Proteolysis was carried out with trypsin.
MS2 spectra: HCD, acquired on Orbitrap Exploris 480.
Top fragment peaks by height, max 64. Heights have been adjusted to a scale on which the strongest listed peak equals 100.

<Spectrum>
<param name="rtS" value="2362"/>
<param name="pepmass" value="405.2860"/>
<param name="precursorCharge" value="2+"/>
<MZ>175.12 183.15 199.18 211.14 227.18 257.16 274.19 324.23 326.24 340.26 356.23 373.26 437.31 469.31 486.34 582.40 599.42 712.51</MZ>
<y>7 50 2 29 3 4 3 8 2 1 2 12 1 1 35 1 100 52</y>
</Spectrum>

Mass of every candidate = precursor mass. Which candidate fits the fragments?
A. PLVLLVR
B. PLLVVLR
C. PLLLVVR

C, which is PLLLVVR.

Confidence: confident, 99%
What each peak is: 175.12 is y1 | 183.15 is a2 | 199.18 is LL-CO internal | 211.14 is b2 | 227.18 is LL internal | 257.16 is y2-NH3 | 274.19 is y2 | 324.23 is b3 | 326.24 is LLV internal | 340.26 is LLL internal | 356.23 is y3-NH3 | 373.26 is y3 | 437.31 is b4 | 469.31 is y4-NH3 | 486.34 is y4 | 582.40 is y5-NH3 | 599.42 is y5 | 712.51 is y6